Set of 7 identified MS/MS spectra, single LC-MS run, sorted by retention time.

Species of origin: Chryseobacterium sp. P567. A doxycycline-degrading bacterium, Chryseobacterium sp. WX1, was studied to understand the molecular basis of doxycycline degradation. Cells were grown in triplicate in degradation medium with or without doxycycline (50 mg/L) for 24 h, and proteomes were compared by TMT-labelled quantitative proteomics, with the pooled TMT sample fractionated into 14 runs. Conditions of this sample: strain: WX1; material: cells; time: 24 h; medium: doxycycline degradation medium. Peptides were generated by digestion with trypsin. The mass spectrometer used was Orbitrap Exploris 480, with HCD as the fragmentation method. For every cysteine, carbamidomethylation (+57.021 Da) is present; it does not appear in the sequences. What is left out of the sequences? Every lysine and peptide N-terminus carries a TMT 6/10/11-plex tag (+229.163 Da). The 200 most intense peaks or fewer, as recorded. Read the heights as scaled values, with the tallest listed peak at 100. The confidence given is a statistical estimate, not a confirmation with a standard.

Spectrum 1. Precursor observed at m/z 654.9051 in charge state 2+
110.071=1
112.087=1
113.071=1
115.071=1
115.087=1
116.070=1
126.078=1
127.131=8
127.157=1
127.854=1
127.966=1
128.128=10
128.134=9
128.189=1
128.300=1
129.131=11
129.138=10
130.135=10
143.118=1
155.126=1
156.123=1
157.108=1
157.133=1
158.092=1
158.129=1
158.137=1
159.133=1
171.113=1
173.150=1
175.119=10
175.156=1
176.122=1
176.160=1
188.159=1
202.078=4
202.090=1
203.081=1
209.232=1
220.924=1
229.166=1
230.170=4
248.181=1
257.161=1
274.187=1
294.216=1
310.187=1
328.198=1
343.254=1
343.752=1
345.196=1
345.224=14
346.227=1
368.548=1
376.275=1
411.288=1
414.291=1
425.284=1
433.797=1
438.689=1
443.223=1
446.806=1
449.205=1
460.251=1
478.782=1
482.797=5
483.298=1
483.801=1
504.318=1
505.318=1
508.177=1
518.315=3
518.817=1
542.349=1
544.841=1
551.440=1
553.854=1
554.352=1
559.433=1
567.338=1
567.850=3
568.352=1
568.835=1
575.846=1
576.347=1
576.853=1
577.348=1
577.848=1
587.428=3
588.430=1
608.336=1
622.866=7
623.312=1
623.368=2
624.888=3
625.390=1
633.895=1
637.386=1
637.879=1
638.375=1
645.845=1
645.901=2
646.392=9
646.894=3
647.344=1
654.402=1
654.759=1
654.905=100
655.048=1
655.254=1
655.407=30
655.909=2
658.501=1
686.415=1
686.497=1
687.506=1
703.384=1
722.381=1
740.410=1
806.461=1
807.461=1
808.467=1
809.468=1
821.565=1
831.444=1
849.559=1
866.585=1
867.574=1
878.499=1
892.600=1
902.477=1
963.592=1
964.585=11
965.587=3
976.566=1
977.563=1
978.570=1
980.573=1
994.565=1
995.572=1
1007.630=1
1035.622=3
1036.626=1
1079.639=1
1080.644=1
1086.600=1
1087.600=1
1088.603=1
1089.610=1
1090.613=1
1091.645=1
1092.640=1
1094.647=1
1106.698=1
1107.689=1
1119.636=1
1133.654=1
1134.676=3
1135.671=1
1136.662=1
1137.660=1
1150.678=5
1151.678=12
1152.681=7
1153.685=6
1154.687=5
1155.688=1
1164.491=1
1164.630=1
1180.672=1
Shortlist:
* KVYDAVR 99%
Theoretical neutral mass: 1307.7967 Da | Explained intensity: 74% | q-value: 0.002 | Precursor neutral mass: 1307.796 Da
Identified fragments: 112.087 is imm R-17, 127.131 is tag reporter, 128.128 is tag reporter, 128.134 is tag reporter, 129.131 is tag reporter, 129.138 is tag reporter, 130.135 is tag reporter, 143.118 is int. AV-28, 157.108 is y1-18, 158.092 is y1-17, 171.113 is int. AV, 175.119 is y1, 176.122 is y1 iso1, 230.170 is whole tag, 257.161 is y2-17, 274.187 is y2, 328.198 is y3-17, 345.224 is y3, 346.227 is y3 iso1, 443.223 is y4-17, 449.205 is int. VYDA, 460.251 is y4, 482.797 is b4^2, 483.298 is b4^2 iso1, 483.801 is b4^2 iso2, 518.315 is b5^2, 518.817 is b5^2 iso1, 559.433 is a1, 567.850 is b6^2, 568.352 is b6^2 iso1, 587.428 is b1, 588.430 is b1 iso1, 623.312 is y5, 645.901 is precursor-18^2, 646.392 is precursor-17^2, 646.894 is precursor-17^2 iso1, 654.905 is precursor^2, 655.407 is precursor^2 iso1, 655.909 is precursor^2 iso2, 658.501 is a2, 686.497 is b2, 687.506 is b2 iso1, 722.381 is y6, 821.565 is a3, 849.559 is b3, 964.585 is b4, 965.587 is b4 iso1, 1007.630 is a5, 1035.622 is b5, 1036.626 is b5 iso1

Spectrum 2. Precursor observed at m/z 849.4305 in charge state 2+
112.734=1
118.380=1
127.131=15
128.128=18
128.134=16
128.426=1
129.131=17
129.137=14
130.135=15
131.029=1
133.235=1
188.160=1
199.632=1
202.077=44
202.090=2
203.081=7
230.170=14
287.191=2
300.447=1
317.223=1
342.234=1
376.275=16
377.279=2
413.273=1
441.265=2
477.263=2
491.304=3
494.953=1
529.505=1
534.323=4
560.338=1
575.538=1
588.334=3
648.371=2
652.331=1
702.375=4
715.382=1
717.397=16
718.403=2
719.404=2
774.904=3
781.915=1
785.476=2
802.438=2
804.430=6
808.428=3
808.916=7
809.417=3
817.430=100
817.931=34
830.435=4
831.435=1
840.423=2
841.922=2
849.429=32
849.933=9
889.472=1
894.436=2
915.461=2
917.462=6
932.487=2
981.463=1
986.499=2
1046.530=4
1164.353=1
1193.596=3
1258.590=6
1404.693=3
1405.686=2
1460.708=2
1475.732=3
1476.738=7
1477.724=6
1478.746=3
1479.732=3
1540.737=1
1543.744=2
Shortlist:
* GM[+15.9949]AFNQSPEDK 99%
Theoretical neutral mass: 1696.8496 Da | Explained intensity: 72% | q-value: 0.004 | Precursor neutral mass: 1696.846 Da
Identified fragments: 127.131 is tag reporter, 128.128 is tag reporter, 128.134 is tag reporter, 129.131 is tag reporter, 129.137 is tag reporter, 130.135 is tag reporter, 230.170 is whole tag, 287.191 is b1, 376.275 is y1, 377.279 is y1 iso1, 441.265 is b3-64, 491.304 is y2, 588.334 is b4-64, 652.331 is b4, 702.375 is b5-64, 717.397 is y4, 718.403 is y4 iso1, 804.430 is y5, 817.430 is precursor-64^2, 817.931 is precursor-64^2 iso1, 830.435 is b6-64, 831.435 is b6-64 iso1, 840.423 is precursor-18^2, 849.429 is precursor^2, 849.933 is precursor^2 iso1, 894.436 is b6, 915.461 is y6-17, 917.462 is b7-64, 932.487 is y6, 981.463 is b7, 1046.530 is y7, 1193.596 is y8, 1258.590 is b10-64

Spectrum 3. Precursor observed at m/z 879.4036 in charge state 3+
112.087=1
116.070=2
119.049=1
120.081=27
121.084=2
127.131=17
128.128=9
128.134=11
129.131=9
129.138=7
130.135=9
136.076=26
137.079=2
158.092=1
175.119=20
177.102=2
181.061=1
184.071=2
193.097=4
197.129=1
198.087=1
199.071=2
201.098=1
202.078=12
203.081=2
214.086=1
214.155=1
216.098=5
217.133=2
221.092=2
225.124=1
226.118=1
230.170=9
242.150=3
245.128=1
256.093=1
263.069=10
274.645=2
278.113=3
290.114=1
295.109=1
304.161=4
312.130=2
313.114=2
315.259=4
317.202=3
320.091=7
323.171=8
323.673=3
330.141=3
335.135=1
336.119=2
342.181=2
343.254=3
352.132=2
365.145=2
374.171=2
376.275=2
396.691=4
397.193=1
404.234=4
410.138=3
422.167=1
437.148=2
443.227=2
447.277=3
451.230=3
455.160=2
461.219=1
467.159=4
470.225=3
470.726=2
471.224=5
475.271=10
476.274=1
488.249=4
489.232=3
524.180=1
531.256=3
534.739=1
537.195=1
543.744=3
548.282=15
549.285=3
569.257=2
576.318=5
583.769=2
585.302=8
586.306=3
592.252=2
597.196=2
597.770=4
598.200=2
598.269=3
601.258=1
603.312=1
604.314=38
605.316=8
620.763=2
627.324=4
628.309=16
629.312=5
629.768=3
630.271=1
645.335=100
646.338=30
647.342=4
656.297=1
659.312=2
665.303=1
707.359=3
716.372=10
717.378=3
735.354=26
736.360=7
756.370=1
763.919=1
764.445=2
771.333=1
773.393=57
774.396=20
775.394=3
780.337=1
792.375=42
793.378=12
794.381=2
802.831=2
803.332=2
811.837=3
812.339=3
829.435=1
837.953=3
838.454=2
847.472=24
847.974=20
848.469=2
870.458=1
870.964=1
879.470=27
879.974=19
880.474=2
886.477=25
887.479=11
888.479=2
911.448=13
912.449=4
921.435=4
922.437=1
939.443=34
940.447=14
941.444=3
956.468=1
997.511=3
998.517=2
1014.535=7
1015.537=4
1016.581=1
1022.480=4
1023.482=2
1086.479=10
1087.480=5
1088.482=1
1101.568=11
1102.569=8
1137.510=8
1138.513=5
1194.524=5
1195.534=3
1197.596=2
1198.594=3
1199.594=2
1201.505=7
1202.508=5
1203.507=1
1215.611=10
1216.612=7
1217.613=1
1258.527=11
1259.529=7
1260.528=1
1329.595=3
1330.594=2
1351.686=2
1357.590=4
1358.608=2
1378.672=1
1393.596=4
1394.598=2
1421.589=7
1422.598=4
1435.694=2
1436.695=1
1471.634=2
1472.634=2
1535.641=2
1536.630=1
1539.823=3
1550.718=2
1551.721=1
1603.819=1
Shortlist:
* SSAEMGFM[+15.9949]DGYNSQLGAPPFER 99%
Theoretical neutral mass: 2635.1886 Da | Explained intensity: 79% | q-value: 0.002 | Precursor neutral mass: 2635.189 Da
Identified fragments: 112.087 is imm R-17, 120.081 is imm F, 121.084 is imm F iso1, 127.131 is tag reporter, 128.128 is tag reporter, 128.134 is tag reporter, 129.131 is tag reporter, 129.138 is tag reporter, 130.135 is tag reporter, 136.076 is imm Y, 137.079 is imm Y iso1, 158.092 is y1-17, 175.119 is y1, 193.097 is int. GY-28, 198.087 is int. SQ-18, 214.155 is int. QL-28, 216.098 is int. SQ, 217.133 is int. PF-28, 221.092 is int. GY, 226.118 is y3^2, 230.170 is whole tag, 242.150 is int. QL, 245.128 is int. PF, 263.069 is int. M[+15.9949]D, 274.645 is y4^2, 278.113 is int. YN, 295.109 is int. FM[+15.9949], 304.161 is y2, 312.130 is int. NSQ-18, 317.202 is b1, 320.091 is int. M[+15.9949]DG, 323.171 is y5^2, 323.673 is y5^2 iso1, 330.141 is int. NSQ, 335.135 is int. GYN, 336.119 is int. DGY, 342.181 is int. PPF, 352.132 is int. GFM[+15.9949], 365.145 is int. YNS, 374.171 is int. PFE, 404.234 is b2, 410.138 is int. FM[+15.9949]D, 422.167 is int. GYNS, 443.227 is int. NSQL, 447.277 is a3, 451.230 is y3, 467.159 is int. GFM[+15.9949]D, 471.224 is int. PPFE, 475.271 is b3, 476.274 is b3 iso1, 531.256 is y4-17, 548.282 is y4, 549.285 is y4 iso1, 576.318 is a4, 604.314 is b4, 605.316 is b4 iso1, 627.324 is y5-18, 628.309 is y5-17, 629.312 is y5-17 iso1, 645.335 is y5, 646.338 is y5 iso1, 647.342 is y5 iso2, 707.359 is a5, 716.372 is y6, 717.378 is y6 iso1, 735.354 is b5, 736.360 is b5 iso1, 756.370 is y7-17, 773.393 is y7, 774.396 is y7 iso1, 775.394 is y7 iso2, 792.375 is b6, 793.378 is b6 iso1, 794.381 is b6 iso2, 886.477 is y8, 887.479 is y8 iso1, 888.479 is y8 iso2, 911.448 is a7, 912.449 is a7 iso1, 921.435 is b7-18, 922.437 is b7-18 iso1, 939.443 is b7, 940.447 is b7 iso1, 941.444 is b7 iso2, 997.511 is y9-17, 998.517 is y9-17 iso1, 1014.535 is y9, 1015.537 is y9 iso1, 1022.480 is b8-64, 1023.482 is b8-64 iso1, 1086.479 is b8, 1087.480 is b8 iso1, 1088.482 is b8 iso2, 1101.568 is y10, 1102.569 is y10 iso1, 1137.510 is b9-64, 1138.513 is b9-64 iso1, 1194.524 is b10-64, 1195.534 is b10-64 iso1, 1197.596 is y11-18, 1198.594 is y11-17, 1199.594 is y11-17 iso1, 1201.505 is b9, 1202.508 is b9 iso1, 1203.507 is b9 iso2, 1215.611 is y11, 1216.612 is y11 iso1, 1217.613 is y11 iso2, 1258.527 is b10, 1259.529 is b10 iso1, 1260.528 is b10 iso2, 1357.590 is b11-64, 1378.672 is y12, 1393.596 is a11, 1394.598 is a11 iso1, 1421.589 is b11, 1422.598 is b11 iso1, 1435.694 is y13, 1436.695 is y13 iso1, 1471.634 is b12-64, 1472.634 is b12-64 iso1, 1535.641 is b12, 1550.718 is y14, 1551.721 is y14 iso1

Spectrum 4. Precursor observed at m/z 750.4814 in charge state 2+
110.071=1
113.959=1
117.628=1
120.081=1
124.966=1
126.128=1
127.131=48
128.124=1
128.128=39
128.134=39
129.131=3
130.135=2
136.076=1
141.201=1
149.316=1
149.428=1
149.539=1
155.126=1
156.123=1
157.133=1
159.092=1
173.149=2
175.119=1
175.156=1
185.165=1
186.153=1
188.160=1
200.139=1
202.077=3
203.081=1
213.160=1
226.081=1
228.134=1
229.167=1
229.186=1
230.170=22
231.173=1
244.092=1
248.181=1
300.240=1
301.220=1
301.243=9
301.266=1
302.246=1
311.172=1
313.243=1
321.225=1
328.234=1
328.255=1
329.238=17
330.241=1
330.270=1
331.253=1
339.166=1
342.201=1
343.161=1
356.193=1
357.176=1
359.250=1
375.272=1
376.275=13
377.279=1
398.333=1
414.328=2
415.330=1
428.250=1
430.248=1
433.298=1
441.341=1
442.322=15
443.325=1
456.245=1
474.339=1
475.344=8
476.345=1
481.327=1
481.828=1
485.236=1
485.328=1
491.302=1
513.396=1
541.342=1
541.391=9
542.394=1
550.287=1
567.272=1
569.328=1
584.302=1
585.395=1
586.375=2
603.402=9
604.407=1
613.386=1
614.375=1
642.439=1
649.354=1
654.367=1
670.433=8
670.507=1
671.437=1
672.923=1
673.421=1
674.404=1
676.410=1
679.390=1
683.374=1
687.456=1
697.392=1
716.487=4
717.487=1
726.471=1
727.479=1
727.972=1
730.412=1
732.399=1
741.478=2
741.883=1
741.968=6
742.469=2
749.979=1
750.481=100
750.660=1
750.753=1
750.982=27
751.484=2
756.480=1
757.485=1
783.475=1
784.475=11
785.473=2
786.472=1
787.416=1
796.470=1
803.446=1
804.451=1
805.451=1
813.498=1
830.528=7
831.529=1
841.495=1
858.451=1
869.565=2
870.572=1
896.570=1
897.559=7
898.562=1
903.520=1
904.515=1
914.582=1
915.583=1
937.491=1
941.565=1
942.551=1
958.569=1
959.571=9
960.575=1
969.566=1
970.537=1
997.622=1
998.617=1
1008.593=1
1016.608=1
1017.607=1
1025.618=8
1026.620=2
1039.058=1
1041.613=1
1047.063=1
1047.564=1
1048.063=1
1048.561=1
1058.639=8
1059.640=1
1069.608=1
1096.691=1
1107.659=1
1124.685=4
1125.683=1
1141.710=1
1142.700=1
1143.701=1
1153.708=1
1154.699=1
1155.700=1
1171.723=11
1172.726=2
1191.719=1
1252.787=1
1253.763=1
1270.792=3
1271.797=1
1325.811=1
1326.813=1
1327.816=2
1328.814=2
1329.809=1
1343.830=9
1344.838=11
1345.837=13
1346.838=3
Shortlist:
* VLVENIQVK 99%
Theoretical neutral mass: 1498.9489 Da | Explained intensity: 85% | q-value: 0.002 | Precursor neutral mass: 1498.948 Da
Identified fragments: 126.128 is tag reporter, 127.131 is tag reporter, 128.124 is tag reporter, 128.128 is tag reporter, 128.134 is tag reporter, 129.131 is tag reporter, 130.135 is tag reporter, 185.165 is int. LV-28, 200.139 is int. NI-28, 213.160 is int. LV, 226.081 is int. EN-18, 228.134 is int. NI, 230.170 is whole tag, 231.173 is whole tag iso1, 244.092 is int. EN, 301.243 is a1, 302.246 is a1 iso1, 329.238 is b1, 330.241 is b1 iso1, 339.166 is int. ENI-18, 342.201 is int. LVE, 343.161 is int. VEN, 356.193 is int. NIQ, 357.176 is int. ENI, 359.250 is y1-17, 376.275 is y1, 377.279 is y1 iso1, 414.328 is a2, 415.330 is a2 iso1, 442.322 is b2, 443.325 is b2 iso1, 456.245 is int. LVEN, 475.344 is y2, 476.345 is y2 iso1, 485.236 is int. ENIQ, 513.396 is a3, 541.391 is b3, 542.394 is b3 iso1, 585.395 is y3-18, 603.402 is y3, 604.407 is y3 iso1, 642.439 is a4, 670.433 is b4, 671.437 is b4 iso1, 716.487 is y4, 717.487 is y4 iso1, 741.478 is precursor-18^2, 741.968 is precursor-17^2, 742.469 is precursor-17^2 iso1, 750.481 is precursor^2, 750.982 is precursor^2 iso1, 751.484 is precursor^2 iso2, 756.480 is a5, 757.485 is a5 iso1, 784.475 is b5, 785.473 is b5 iso1, 786.472 is b5 iso2, 813.498 is y5-17, 830.528 is y5, 831.529 is y5 iso1, 869.565 is a6, 870.572 is a6 iso1, 897.559 is b6, 898.562 is b6 iso1, 941.565 is y6-18, 942.551 is y6-17, 959.571 is y6, 960.575 is y6 iso1, 997.622 is a7, 998.617 is a7 iso1, 1008.593 is b7-17, 1025.618 is b7, 1026.620 is b7 iso1, 1041.613 is y7-17, 1058.639 is y7, 1059.640 is y7 iso1, 1096.691 is a8, 1107.659 is b8-17, 1124.685 is b8, 1125.683 is b8 iso1, 1153.708 is y8-18, 1154.699 is y8-17, 1155.700 is y8-17 iso1, 1171.723 is y8, 1172.726 is y8 iso1

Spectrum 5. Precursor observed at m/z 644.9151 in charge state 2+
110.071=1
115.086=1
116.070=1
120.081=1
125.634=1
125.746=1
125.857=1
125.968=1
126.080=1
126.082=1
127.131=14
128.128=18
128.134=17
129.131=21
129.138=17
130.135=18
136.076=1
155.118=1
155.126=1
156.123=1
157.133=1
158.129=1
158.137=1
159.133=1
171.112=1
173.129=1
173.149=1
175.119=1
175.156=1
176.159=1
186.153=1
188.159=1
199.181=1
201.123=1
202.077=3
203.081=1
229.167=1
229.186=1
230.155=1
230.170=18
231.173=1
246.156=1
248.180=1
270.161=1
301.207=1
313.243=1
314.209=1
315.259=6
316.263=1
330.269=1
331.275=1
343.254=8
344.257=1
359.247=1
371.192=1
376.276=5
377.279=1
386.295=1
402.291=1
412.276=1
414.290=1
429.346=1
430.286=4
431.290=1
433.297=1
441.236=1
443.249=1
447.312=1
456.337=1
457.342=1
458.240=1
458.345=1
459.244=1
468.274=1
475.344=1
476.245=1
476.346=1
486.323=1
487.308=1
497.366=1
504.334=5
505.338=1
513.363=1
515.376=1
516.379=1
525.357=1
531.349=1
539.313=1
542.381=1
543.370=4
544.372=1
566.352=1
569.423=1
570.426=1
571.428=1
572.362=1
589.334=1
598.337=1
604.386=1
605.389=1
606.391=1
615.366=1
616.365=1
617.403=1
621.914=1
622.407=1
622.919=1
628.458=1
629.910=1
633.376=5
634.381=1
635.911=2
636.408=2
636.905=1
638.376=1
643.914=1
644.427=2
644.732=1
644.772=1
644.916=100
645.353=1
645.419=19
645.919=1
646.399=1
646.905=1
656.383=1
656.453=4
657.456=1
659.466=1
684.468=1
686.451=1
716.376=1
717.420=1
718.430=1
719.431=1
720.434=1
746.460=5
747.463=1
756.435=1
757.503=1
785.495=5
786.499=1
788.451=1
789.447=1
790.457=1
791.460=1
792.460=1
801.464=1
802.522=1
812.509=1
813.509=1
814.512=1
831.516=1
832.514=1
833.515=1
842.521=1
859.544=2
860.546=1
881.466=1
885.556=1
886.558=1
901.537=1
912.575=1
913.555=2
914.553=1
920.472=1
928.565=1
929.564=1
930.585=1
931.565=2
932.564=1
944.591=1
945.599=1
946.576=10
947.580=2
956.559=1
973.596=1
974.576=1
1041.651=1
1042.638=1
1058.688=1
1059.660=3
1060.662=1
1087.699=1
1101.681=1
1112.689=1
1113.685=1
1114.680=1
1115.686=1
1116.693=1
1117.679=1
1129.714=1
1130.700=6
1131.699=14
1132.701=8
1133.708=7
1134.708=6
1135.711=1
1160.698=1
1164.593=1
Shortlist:
* ISLLEQK 98%
Theoretical neutral mass: 1287.8168 Da | Explained intensity: 79% | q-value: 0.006 | Precursor neutral mass: 1287.816 Da
Identified fragments: 127.131 is tag reporter, 128.128 is tag reporter, 128.134 is tag reporter, 129.131 is tag reporter, 129.138 is tag reporter, 130.135 is tag reporter, 173.129 is int. SL-28, 201.123 is int. SL, 230.170 is whole tag, 231.173 is whole tag iso1, 314.209 is int. SLL, 315.259 is a1, 316.263 is a1 iso1, 343.254 is b1, 344.257 is b1 iso1, 359.247 is y1-17, 371.192 is int. LEQ, 376.276 is y1, 377.279 is y1 iso1, 402.291 is a2, 412.276 is b2-18, 430.286 is b2, 431.290 is b2 iso1, 443.249 is int. SLLE, 486.323 is y2-18, 487.308 is y2-17, 504.334 is y2, 505.338 is y2 iso1, 515.376 is a3, 516.379 is a3 iso1, 525.357 is b3-18, 543.370 is b3, 544.372 is b3 iso1, 615.366 is y3-18, 616.365 is y3-18 iso1, 628.458 is a4, 633.376 is y3, 634.381 is y3 iso1, 635.911 is precursor-18^2, 636.408 is precursor-18^2 iso1, 636.905 is precursor-18^2 iso2, 644.916 is precursor^2, 645.419 is precursor^2 iso1, 645.919 is precursor^2 iso2, 656.453 is b4, 657.456 is b4 iso1, 746.460 is y4, 747.463 is y4 iso1, 757.503 is a5, 785.495 is b5, 786.499 is b5 iso1, 842.521 is y5-17, 859.544 is y5, 860.546 is y5 iso1, 885.556 is a6, 886.558 is a6 iso1, 913.555 is b6, 914.553 is b6 iso1, 928.565 is y6-18, 929.564 is y6-18 iso1, 946.576 is y6, 947.580 is y6 iso1

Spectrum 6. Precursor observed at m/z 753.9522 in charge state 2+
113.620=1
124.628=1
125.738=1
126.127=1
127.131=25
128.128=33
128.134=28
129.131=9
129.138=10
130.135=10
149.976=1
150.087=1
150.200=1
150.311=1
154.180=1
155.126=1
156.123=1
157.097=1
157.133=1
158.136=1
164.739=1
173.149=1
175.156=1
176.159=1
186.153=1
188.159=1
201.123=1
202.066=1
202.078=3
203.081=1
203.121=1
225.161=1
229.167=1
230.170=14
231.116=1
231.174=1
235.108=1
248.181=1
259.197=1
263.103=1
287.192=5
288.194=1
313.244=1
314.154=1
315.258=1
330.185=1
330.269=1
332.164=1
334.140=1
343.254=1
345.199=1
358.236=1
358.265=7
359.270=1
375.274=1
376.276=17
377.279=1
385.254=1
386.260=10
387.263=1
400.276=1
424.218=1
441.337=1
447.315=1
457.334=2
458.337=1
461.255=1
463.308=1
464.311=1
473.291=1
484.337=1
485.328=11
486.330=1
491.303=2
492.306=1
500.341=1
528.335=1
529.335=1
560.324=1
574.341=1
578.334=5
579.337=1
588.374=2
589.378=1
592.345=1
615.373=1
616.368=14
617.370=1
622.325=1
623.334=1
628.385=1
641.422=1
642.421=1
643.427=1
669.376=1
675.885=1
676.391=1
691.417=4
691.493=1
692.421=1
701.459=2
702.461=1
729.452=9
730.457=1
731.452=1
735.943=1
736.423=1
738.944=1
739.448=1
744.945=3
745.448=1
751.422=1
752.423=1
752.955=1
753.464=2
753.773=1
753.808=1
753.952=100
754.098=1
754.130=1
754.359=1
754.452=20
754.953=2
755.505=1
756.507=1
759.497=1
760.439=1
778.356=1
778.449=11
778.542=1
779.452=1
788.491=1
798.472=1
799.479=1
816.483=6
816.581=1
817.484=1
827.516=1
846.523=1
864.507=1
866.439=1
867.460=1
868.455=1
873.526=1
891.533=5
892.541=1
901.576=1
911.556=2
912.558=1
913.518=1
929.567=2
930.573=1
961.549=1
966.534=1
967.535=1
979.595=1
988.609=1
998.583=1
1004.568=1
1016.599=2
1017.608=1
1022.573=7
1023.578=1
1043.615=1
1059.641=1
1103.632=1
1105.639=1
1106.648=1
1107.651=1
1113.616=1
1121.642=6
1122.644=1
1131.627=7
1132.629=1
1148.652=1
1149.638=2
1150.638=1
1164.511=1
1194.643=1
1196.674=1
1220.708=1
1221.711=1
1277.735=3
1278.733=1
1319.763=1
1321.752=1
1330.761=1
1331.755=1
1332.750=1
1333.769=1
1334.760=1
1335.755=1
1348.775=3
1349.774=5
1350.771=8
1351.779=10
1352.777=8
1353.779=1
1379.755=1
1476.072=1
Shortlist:
* GVVMISLSDK 99%
Theoretical neutral mass: 1505.8893 Da | Explained intensity: 79% | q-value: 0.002 | Precursor neutral mass: 1505.890 Da
Identified fragments: 126.127 is tag reporter, 127.131 is tag reporter, 128.128 is tag reporter, 128.134 is tag reporter, 129.131 is tag reporter, 129.138 is tag reporter, 130.135 is tag reporter, 201.123 is int. IS, 203.121 is int. VM-28, 230.170 is whole tag, 231.116 is int. VM, 231.174 is whole tag iso1, 259.197 is a1, 287.192 is b1, 288.194 is b1 iso1, 314.154 is int. MIS-18, 330.185 is int. VVM, 332.164 is int. MIS, 358.265 is a2, 359.270 is a2 iso1, 376.276 is y1, 377.279 is y1 iso1, 386.260 is b2, 387.263 is b2 iso1, 457.334 is a3, 458.337 is a3 iso1, 473.291 is y2-18, 485.328 is b3, 486.330 is b3 iso1, 491.303 is y2, 492.306 is y2 iso1, 560.324 is y3-18, 578.334 is y3, 579.337 is y3 iso1, 588.374 is a4, 589.378 is a4 iso1, 616.368 is b4, 617.370 is b4 iso1, 691.417 is y4, 692.421 is y4 iso1, 701.459 is a5, 702.461 is a5 iso1, 729.452 is b5, 730.457 is b5 iso1, 744.945 is precursor-18^2, 745.448 is precursor-18^2 iso1, 753.952 is precursor^2, 760.439 is y5-18, 778.449 is y5, 779.452 is y5 iso1, 788.491 is a6, 798.472 is b6-18, 799.479 is b6-18 iso1, 816.483 is b6, 817.484 is b6 iso1, 873.526 is y6-18, 891.533 is y6, 892.541 is y6 iso1, 901.576 is a7, 911.556 is b7-18, 912.558 is b7-18 iso1, 929.567 is b7, 930.573 is b7 iso1, 988.609 is a8, 998.583 is b8-18, 1004.568 is y7-18, 1016.599 is b8, 1017.608 is b8 iso1, 1022.573 is y7, 1023.578 is y7 iso1, 1103.632 is y8-18, 1113.616 is b9-18, 1121.642 is y8, 1122.644 is y8 iso1, 1131.627 is b9, 1132.629 is b9 iso1, 1220.708 is y9, 1221.711 is y9 iso1

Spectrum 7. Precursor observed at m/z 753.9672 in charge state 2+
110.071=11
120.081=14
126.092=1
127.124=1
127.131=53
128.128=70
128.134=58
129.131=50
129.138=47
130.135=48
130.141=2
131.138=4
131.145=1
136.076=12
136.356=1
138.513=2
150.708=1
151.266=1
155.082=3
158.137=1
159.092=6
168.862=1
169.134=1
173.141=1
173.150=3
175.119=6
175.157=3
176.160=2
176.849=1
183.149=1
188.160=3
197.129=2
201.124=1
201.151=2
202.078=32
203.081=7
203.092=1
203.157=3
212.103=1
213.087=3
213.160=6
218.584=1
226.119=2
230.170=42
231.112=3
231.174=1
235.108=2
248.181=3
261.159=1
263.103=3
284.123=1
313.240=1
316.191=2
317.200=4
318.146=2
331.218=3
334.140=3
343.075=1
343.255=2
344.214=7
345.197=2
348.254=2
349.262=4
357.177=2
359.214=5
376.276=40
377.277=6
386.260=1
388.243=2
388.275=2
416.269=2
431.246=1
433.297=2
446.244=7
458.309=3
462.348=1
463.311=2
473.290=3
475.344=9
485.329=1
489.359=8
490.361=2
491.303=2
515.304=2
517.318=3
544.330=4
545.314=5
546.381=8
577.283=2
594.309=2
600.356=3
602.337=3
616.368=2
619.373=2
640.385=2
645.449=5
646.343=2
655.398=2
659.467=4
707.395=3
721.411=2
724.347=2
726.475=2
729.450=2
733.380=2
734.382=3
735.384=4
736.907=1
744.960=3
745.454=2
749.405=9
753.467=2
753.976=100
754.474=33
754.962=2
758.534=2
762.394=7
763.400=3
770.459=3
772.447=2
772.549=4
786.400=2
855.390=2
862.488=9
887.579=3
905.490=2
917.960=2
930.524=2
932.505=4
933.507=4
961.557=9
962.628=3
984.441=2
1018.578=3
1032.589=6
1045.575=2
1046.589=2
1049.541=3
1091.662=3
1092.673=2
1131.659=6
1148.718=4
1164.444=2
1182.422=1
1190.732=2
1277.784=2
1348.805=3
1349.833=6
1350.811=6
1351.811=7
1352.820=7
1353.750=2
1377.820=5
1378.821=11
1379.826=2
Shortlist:
* ESVGFLVAVK 99%
Theoretical neutral mass: 1505.9223 Da | Explained intensity: 52% | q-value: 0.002 | Precursor neutral mass: 1505.920 Da
Identified fragments: 120.081 is imm F, 127.124 is tag reporter, 127.131 is tag reporter, 128.128 is tag reporter, 128.134 is tag reporter, 129.131 is tag reporter, 129.138 is tag reporter, 130.135 is tag reporter, 130.141 is tag reporter, 131.138 is tag reporter, 131.145 is tag reporter, 230.170 is whole tag, 231.174 is whole tag iso1, 331.218 is a1, 359.214 is b1, 376.276 is y1, 377.277 is y1 iso1, 446.244 is b2, 475.344 is y2, 517.318 is a3, 545.314 is b3, 546.381 is y3, 602.337 is b4, 645.449 is y4, 721.411 is a5, 744.960 is precursor-18^2, 749.405 is b5, 758.534 is y5, 862.488 is b6, 961.557 is b7, 962.628 is y7, 1032.589 is b8, 1131.659 is b9, 1148.718 is y9